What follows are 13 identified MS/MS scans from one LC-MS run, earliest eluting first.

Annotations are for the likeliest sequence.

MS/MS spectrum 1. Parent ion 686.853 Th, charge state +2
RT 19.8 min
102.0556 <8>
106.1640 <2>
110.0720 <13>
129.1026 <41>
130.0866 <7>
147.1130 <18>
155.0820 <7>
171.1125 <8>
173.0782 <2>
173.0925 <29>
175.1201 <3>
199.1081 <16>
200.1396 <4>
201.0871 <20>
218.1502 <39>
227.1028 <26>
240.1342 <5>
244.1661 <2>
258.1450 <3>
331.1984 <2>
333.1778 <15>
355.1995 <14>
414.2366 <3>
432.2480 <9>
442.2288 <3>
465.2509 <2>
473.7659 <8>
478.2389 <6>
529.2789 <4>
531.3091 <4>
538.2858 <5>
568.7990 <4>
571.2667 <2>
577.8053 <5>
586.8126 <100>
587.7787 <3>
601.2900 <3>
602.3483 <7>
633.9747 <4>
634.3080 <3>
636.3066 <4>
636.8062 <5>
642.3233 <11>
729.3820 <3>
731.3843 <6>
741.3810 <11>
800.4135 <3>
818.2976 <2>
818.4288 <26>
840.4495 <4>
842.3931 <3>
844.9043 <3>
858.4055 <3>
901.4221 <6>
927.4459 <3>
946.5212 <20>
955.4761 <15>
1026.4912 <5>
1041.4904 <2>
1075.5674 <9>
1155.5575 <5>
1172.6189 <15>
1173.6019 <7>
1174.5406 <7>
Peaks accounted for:
102.06  imm E
129.10  y1-H2O
130.09  y1-NH3
147.11  y1
171.11  int. AV
173.09  a2
199.11  int. EP-CO
200.14  y2-H2O
201.09  b2
218.15  y2
227.10  int. EP
240.13  int. EK-H2O
258.15  int. EK
333.18  y3
355.20  int. PEK
414.24  y4-H2O
432.25  y4
442.23  int. PEKS
465.25  y9-NH3^2+
473.77  y9^2+
529.28  y10-H2O^2+
531.31  y5
538.29  y10^2+
577.81  y11-H2O^2+
586.81  y11^2+
602.35  y6
642.32  y12-H2O^2+
731.38  y7
800.41  y8-H2O
818.43  y8
842.39  b8
946.52  y9
1075.57  y10
1155.56  b11
1172.62  y11
Sequence: AEPEKSEAVVDAK 99%
PTMs: none; Molecular formula: C58H97N15O23; Matched intensity: 78%; Bond coverage: 11 of 12; Observed mass: 1371.691 Da

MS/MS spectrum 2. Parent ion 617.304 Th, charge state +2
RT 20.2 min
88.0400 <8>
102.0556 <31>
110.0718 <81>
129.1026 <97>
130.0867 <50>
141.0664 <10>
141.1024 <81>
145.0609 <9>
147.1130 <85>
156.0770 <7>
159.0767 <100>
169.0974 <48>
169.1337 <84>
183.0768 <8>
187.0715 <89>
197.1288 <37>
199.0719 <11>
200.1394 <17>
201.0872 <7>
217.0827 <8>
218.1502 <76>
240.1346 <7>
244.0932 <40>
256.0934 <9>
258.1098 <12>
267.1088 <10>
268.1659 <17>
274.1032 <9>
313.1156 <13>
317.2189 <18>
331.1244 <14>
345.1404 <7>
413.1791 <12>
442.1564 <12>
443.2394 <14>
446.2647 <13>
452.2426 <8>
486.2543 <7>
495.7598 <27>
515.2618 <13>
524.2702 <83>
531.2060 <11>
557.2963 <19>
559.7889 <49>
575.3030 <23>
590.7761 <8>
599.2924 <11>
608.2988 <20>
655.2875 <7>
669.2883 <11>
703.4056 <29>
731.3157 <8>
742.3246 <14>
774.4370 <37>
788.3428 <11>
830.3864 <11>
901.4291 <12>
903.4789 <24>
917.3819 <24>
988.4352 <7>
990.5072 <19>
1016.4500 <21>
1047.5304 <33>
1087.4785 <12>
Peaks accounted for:
88.04  a1
102.06  imm E
129.10  y1-H2O
130.09  y1-NH3
145.06  int. GS
147.11  y1
159.08  a2
183.08  int. EA-H2O
187.07  b2
199.07  int. SE-H2O
200.14  y2-H2O
201.09  int. EA
217.08  int. SE
218.15  y2
244.09  b3
256.09  int. GSE-H2O
274.10  int. GSE
313.12  b4-H2O
317.22  y3
331.12  b4
345.14  int. AGSE
442.16  b5-H2O
443.24  y8-H2O^2+
446.26  y4
452.24  y8^2+
486.25  int. KEEV
495.76  y9^2+
515.26  y10-H2O^2+
524.27  y10^2+
531.21  b6
557.30  y5-H2O
559.79  y11^2+
575.30  y5
608.30  prec-H2O^2+
703.41  y6
774.44  y7
788.34  b8
903.48  y8
917.38  b9
990.51  y9
1016.45  b10
1047.53  y10
Sequence: DAGSEAKEEVAK 99%
PTMs: none; Molecular formula: C50H84N14O22; Matched intensity: 70%; Bond coverage: 11 of 11; Observed mass: 1232.593 Da

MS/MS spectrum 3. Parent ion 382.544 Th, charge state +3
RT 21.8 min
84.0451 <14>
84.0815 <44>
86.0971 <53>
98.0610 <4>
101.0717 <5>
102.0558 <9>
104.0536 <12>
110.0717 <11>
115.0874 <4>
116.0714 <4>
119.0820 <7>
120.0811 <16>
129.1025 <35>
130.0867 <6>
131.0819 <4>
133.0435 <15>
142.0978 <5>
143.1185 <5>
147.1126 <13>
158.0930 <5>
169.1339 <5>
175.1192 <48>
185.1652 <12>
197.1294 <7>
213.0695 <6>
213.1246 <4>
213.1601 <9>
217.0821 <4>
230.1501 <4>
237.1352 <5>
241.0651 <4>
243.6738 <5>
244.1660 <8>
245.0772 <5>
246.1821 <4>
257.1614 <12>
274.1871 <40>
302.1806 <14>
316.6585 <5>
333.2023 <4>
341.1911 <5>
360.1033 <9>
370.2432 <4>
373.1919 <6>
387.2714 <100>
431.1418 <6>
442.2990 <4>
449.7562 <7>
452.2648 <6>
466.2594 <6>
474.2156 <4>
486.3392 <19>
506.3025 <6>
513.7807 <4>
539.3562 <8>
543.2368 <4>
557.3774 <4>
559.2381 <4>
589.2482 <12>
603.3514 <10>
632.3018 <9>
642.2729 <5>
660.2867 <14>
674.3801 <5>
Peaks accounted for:
84.05  imm E-H2O
84.08  imm K-NH3
86.10  imm L/I
102.06  imm E
158.09  y1-NH3
175.12  y1
185.17  int. VI-CO
213.12  b2-NH3
213.16  int. VI
217.08  int. DE-CO
230.15  b2
243.67  y4^2+
245.08  int. DE
257.16  y2-NH3
274.19  y2
360.10  int. DED
370.24  y3-NH3
387.27  y3
431.14  int. DEDA
474.22  b4
486.34  y4
513.78  y9-H2O^2+
557.38  y5
589.25  b5
642.27  b6-H2O
660.29  b6
Sequence: TKDEDAVIVR 98%
PTMs: none; Molecular formula: C48H84N14O18; Matched intensity: 61%; Bond coverage: 7 of 9; Observed mass: 1144.610 Da

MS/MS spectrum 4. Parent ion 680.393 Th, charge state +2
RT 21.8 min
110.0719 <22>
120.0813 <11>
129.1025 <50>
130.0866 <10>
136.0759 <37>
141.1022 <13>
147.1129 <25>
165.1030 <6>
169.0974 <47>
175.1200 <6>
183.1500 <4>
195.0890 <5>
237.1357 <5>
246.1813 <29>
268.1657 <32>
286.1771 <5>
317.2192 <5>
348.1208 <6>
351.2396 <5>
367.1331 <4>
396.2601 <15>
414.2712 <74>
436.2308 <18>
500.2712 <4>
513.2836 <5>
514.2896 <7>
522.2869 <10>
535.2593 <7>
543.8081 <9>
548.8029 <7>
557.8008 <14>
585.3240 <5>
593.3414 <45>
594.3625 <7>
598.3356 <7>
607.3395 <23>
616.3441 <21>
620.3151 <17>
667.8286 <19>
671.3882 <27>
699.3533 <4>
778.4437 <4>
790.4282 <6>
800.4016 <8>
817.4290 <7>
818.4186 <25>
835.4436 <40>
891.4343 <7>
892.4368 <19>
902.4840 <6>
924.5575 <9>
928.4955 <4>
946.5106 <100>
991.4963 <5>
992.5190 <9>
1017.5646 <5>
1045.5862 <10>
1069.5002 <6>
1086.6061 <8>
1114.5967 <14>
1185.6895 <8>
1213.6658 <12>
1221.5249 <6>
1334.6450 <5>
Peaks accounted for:
129.10  y1-H2O
130.09  y1-NH3
141.10  int. AP-CO
147.11  y1
169.10  int. AP
246.18  y2
268.17  int. PAV
317.22  y3
396.26  y4-H2O
414.27  y4
436.23  b4
513.28  b10-H2O^2+
522.29  b10^2+
548.80  b11-H2O^2+
557.80  b11^2+
594.36  int. PTKPAV
598.34  b12-H2O^2+
607.34  b12^2+
620.32  b6
671.39  prec-H2O^2+
699.35  b7-H2O
800.40  b8-H2O
818.42  b8
924.56  y9
928.50  b9-H2O
946.51  b9
1086.61  a11
1114.60  b11
1213.67  b12
Sequence: [Gln->pyro-Glu]-QAPRPSPTKPAVK 99%
PTMs: cyclisation to pyroglutamate on the N-terminus; Molecular formula: C61H102N18O17; Matched intensity: 62%; Bond coverage: 7 of 12; Observed mass: 1358.771 Da

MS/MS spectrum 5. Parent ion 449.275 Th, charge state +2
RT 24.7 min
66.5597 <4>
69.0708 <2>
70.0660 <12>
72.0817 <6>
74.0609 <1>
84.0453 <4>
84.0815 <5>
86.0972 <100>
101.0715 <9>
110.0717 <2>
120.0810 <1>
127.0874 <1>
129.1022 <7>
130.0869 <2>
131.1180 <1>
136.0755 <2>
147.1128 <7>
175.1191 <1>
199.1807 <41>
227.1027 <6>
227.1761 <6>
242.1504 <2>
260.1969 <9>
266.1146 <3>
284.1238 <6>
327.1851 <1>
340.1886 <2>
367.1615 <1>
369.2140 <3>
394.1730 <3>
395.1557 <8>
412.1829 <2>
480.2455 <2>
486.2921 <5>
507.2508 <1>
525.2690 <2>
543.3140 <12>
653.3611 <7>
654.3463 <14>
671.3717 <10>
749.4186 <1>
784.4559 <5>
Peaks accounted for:
70.07  imm P
84.05  imm E-H2O
84.08  imm K-NH3
86.10  imm L/I
101.07  imm Q
129.10  y1-H2O
130.09  y1-NH3
147.11  y1
199.18  a2
227.10  int. PE
227.18  b2
242.15  int. IQ
260.20  y2
266.11  int. GPE-H2O
284.12  int. GPE
327.19  y6-H2O^2+
340.19  int. PEI
412.18  int. QGPE
486.29  y4
543.31  y5
653.36  y6-H2O
654.35  y6-NH3
671.37  y6
784.46  y7
Sequence: IIQGPEIK 99%
PTMs: none; Molecular formula: C41H72N10O12; Matched intensity: 87%; Bond coverage: 6 of 7; Observed mass: 896.535 Da

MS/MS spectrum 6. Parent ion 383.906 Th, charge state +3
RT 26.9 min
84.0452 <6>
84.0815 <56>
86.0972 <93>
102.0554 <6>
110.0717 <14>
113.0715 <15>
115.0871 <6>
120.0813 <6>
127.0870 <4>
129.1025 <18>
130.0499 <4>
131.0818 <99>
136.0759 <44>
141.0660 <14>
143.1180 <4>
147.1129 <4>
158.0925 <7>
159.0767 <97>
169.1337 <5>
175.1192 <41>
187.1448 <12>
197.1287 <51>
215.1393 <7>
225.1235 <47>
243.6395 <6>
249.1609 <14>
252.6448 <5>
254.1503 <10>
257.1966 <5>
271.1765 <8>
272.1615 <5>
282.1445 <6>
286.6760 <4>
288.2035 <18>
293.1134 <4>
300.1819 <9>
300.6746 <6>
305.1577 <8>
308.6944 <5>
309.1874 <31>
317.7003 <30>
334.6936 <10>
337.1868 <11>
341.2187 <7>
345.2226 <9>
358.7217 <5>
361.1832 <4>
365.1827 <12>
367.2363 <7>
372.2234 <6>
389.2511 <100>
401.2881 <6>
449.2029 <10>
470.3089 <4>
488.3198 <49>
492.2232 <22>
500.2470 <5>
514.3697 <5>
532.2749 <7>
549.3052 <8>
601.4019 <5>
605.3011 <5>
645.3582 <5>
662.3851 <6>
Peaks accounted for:
84.05  imm E-H2O
84.08  imm K-NH3
86.10  imm L/I
102.06  imm E
129.10  b2^2+
136.08  imm Y
158.09  y1-NH3
175.12  y1
257.20  b2
271.18  y2-NH3
288.20  y2
372.22  y3-NH3
389.25  y3
470.31  y4-H2O
488.32  y4
532.27  b4-NH3
549.31  b4
601.40  y5
645.36  b5-NH3
662.39  b5
Sequence: KKYEIVTLR 99%
PTMs: none; Molecular formula: C53H92N14O14; Matched intensity: 43%; Bond coverage: 6 of 8; Observed mass: 1148.696 Da

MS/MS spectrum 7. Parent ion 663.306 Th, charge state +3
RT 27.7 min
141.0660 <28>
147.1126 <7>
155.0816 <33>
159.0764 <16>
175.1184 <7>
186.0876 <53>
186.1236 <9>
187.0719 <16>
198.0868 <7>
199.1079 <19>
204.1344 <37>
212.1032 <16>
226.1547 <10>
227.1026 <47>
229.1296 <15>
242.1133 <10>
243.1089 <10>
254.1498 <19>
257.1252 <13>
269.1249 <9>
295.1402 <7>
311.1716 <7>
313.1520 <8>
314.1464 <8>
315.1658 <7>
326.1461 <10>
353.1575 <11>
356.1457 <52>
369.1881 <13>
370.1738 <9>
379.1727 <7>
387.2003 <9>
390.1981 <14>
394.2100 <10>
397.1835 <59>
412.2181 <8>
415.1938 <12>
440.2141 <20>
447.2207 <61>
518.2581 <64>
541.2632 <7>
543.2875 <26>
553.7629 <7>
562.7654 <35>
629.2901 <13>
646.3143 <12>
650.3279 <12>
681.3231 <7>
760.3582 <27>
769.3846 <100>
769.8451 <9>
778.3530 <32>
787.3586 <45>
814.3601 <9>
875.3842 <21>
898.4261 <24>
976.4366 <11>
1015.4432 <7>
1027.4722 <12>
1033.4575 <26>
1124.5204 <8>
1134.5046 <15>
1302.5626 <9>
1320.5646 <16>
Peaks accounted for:
141.07  int. GT-H2O
147.11  y1
155.08  int. PG
159.08  int. GT
186.09  b3
186.12  y2-H2O
187.07  int. GE
199.11  int. TP
204.13  y2
229.13  a4
243.11  int. NQ
254.15  int. PGV
257.13  b4
311.17  int. PGVG
313.15  int. GTPG
314.15  b5
315.17  y3-H2O
387.20  a6
390.20  y4
397.18  b6-H2O
415.19  b6
440.21  int. PGVGE
447.22  y5
518.26  y6
541.26  int. PGVGET
629.29  y7-NH3
646.31  y7
650.33  b9-H2O
760.36  y8
778.35  y17-H2O^2+
787.36  y17^2+
875.38  y9
976.44  y10
1015.44  y11-H2O
1033.46  y11
1134.50  y12
1302.56  y14-H2O
1320.56  y14
Sequence: GGAAGTPGVGETGTDNQAGGEGK 99%
PTMs: none; Molecular formula: C78H126N26O35; Matched intensity: 63%; Bond coverage: 16 of 22; Observed mass: 1986.896 Da

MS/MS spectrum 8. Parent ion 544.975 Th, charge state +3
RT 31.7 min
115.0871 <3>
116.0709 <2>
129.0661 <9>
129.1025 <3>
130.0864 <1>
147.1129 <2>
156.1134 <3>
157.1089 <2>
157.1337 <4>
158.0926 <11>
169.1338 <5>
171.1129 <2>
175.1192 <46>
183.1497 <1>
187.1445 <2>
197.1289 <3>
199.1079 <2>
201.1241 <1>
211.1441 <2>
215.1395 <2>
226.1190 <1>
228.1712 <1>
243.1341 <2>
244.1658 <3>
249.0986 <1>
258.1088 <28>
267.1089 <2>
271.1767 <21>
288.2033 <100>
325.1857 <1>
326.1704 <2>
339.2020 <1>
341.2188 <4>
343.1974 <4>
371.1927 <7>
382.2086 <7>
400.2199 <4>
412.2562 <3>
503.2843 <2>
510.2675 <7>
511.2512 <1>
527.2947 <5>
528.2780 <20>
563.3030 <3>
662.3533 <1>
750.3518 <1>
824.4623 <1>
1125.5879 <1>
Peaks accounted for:
129.10  y1-H2O
130.09  y1-NH3
147.11  y1
183.15  a2
201.12  y2-NH3
211.14  b2
412.26  y4
563.30  y10^2+
662.35  y12^2+
1125.59  y10
Sequence: IPVPTPDKMELPPAK 90%
PTMs: none; Molecular formula: C75H125N17O21S; Matched intensity: 6%; Bond coverage: 5 of 14; Observed mass: 1631.903 Da

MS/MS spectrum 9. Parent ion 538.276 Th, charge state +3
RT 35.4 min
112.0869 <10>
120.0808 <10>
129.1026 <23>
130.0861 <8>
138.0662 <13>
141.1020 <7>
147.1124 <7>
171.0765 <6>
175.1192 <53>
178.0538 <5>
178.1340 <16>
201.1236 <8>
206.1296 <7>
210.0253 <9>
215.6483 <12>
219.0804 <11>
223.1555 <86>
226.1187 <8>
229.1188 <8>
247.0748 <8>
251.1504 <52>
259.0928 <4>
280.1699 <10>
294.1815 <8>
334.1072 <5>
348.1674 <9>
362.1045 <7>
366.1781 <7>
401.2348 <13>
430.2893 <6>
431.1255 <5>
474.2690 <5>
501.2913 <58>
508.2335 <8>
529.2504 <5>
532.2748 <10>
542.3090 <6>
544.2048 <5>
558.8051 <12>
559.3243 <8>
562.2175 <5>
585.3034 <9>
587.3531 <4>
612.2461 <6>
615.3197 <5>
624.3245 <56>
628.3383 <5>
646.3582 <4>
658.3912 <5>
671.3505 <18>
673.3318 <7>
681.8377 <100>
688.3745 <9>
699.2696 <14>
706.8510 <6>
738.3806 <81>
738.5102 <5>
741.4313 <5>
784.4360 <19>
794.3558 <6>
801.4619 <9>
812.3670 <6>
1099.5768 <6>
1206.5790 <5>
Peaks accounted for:
112.09  imm R-NH3
175.12  y1
201.12  int. SI
215.65  y3^2+
219.08  int. DM-CO
223.16  a2
229.12  int. LD
247.07  int. DM
251.15  b2
259.09  int. EE
280.17  y4^2+
334.11  int. MDS
348.17  b3-H2O
362.10  int. DMD
366.18  b3
401.23  y6^2+
430.29  y3
501.29  y8^2+
532.27  prec-H2O^3+
542.31  y4-NH3
558.81  y9^2+
612.25  b5
615.32  y10-H2O^2+
624.32  y10^2+
671.35  y5-NH3
673.33  y11-NH3^2+
681.84  y11^2+
688.37  y5
738.38  y12^2+
784.44  y6-NH3
794.36  b7-H2O
801.46  y6
812.37  b7
1099.58  y9-NH3
Sequence: HLDMDSIIEEVRR 99%
PTMs: none; Molecular formula: C67H113N21O23S; Matched intensity: 76%; Bond coverage: 10 of 12; Observed mass: 1611.806 Da

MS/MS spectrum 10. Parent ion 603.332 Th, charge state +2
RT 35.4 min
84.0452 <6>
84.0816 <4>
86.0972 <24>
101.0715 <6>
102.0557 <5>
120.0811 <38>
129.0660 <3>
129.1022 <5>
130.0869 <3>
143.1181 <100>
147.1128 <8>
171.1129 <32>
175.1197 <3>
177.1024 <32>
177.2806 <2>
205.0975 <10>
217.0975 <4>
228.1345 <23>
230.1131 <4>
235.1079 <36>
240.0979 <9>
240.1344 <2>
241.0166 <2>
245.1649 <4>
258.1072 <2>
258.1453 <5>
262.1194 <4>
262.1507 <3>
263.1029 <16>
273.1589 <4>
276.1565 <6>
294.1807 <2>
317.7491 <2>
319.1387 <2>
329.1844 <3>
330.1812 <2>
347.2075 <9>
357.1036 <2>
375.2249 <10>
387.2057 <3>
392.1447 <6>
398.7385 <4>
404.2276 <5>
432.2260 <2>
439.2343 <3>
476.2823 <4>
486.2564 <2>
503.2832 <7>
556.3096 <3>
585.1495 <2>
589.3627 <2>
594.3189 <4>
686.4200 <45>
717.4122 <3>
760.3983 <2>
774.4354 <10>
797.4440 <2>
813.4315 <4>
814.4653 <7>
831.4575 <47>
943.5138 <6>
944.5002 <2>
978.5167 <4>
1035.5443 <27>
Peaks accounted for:
84.05  imm E-H2O
84.08  imm K-NH3
86.10  imm L/I
101.07  imm Q
102.06  imm E
120.08  imm F
129.10  y1-H2O
130.09  y1-NH3
143.12  a2
147.11  y1
171.11  b2
177.10  int. GF-CO
205.10  int. GF
228.13  b3
230.11  int. TQ
258.15  y2-H2O
262.12  int. GFG
276.16  y2
319.14  int. GFGG
329.18  int. TQV
375.22  y3
404.23  a5
432.23  b5
486.26  y4-NH3
503.28  y4
594.32  prec-H2O^2+
717.41  y6
774.44  y7
813.43  b9-H2O
831.46  y8
978.52  y9
1035.54  y10
Sequence: GIGFGGLTQVEK 99%
PTMs: none; Molecular formula: C54H88N14O17; Matched intensity: 69%; Bond coverage: 9 of 11; Observed mass: 1204.649 Da

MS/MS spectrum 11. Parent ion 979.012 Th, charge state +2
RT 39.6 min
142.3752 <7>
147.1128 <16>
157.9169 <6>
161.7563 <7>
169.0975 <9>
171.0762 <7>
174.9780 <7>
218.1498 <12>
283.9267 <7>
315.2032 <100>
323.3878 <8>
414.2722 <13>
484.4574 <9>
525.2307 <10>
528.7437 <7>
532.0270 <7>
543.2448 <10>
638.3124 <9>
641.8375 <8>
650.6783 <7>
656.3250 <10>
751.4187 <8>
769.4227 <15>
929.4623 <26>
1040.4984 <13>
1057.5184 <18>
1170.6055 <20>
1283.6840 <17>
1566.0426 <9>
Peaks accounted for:
147.11  y1
169.10  int. PA
218.15  y2
315.20  y3
414.27  y4
543.24  b6-H2O
656.33  b7-H2O
929.46  y9
1040.50  y10-NH3
1057.52  y10
1170.61  y11
1283.68  y12
Sequence: ATSTAELLIQGEEEAVPAK 90%
PTMs: none; Molecular formula: C84H141N21O32; Matched intensity: 65%; Bond coverage: 8 of 18; Observed mass: 1956.009 Da

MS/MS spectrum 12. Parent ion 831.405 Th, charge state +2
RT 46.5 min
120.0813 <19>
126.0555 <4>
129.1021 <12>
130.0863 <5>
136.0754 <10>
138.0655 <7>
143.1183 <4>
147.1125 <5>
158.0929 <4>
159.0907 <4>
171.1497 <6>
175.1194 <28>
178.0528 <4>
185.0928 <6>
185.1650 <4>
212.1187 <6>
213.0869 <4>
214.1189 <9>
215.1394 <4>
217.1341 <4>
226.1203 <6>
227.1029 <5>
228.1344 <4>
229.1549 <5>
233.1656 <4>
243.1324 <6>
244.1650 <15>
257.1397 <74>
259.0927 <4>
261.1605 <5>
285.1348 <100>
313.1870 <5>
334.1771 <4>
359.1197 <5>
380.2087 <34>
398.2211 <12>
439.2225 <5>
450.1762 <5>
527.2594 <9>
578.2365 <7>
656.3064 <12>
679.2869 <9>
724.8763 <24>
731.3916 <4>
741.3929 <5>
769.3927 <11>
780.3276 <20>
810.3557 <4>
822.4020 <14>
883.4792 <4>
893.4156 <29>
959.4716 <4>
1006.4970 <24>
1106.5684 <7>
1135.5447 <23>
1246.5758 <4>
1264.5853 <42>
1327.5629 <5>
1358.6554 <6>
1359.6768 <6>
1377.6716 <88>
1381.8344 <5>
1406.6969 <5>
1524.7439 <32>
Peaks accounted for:
120.08  imm F
158.09  y1-NH3
175.12  y1
215.14  int. LT
233.17  int. FL-CO
243.13  int. LE
257.14  a2
259.09  int. EE
261.16  int. FL
285.13  b2
380.21  b3-H2O
398.22  b3
450.18  y3
527.26  b4
578.24  y4
656.31  b5
679.29  y5
741.39  a6
769.39  b6
780.33  y6
822.40  prec-H2O^2+
893.42  y7
1006.50  y8
1135.54  y9
1246.58  y10-H2O
1264.59  y10
1359.68  y11-H2O
1377.67  y11
1524.74  y12
Sequence: HFLEELLTTQC[Carbamidomethyl]DR 99%
PTMs: carbamidomethylation on C11; Molecular formula: C71H112N20O24S; Matched intensity: 74%; Bond coverage: 11 of 12; Observed mass: 1660.795 Da

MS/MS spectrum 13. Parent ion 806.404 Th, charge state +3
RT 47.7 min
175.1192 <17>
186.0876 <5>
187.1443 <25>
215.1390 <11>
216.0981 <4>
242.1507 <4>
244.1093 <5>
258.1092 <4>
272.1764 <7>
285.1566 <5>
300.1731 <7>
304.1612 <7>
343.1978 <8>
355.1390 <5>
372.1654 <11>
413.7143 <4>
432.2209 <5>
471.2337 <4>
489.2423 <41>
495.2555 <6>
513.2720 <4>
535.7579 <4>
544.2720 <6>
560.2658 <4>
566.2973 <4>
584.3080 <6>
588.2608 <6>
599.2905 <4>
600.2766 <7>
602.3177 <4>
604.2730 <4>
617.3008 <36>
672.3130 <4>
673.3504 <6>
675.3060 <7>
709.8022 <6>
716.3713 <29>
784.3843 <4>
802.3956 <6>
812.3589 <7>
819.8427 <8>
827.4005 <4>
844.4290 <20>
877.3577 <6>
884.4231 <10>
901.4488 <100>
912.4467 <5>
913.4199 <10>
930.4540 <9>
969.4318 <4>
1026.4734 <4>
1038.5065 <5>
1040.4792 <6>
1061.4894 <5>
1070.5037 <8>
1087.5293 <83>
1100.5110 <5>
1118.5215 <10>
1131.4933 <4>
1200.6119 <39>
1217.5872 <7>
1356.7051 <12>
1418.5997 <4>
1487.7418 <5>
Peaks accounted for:
175.12  y1
186.09  int. GQ
187.14  a2
215.14  b2
216.10  int. QS
242.15  int. LQ
244.11  int. WG
258.11  int. EQ
272.18  int. IW-CO
285.16  int. GQV
300.17  int. IW
304.16  y2
343.20  b3
372.17  int. WGQ
413.71  y7-H2O^2+
432.22  y3
471.23  y4-H2O
489.24  y4
513.27  b5-H2O
535.76  y9-NH3^2+
544.27  y9^2+
584.31  b6-H2O
599.29  y5-H2O
600.28  y5-NH3
602.32  b6
617.30  y5
673.35  b7
716.37  y6
784.38  b8-H2O
802.40  b8
827.40  y7-NH3
844.43  y7
884.42  y8-NH3
901.45  y8
912.45  b9-H2O
913.42  b9-NH3
930.45  b9
1061.49  b10
1070.50  y9-NH3
1087.53  y9
1100.51  b11-H2O
1118.52  b11
1200.61  y10
1217.59  b12
1356.71  y12
1487.74  y13
Sequence: TLQSTAAEQMGVIWGQVQGQER 99%
PTMs: none; Molecular formula: C102H165N31O35S; Matched intensity: 87%; Bond coverage: 18 of 21; Observed mass: 2416.190 Da

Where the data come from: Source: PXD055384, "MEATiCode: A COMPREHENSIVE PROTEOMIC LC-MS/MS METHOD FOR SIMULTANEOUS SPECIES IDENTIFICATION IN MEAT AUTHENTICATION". Oven-cooked meat, solvent rinses, ammonium bicarbonate extraction, SDC in-solution trypsin digestion with DTT/IAA, ZipTip C18 desalting; nano-UHPLC C18 35-min gradient, Q Exactive Plus positive mode Top10 DDA. Cleaved with trypsin. MS2 fragmentation method: HCD.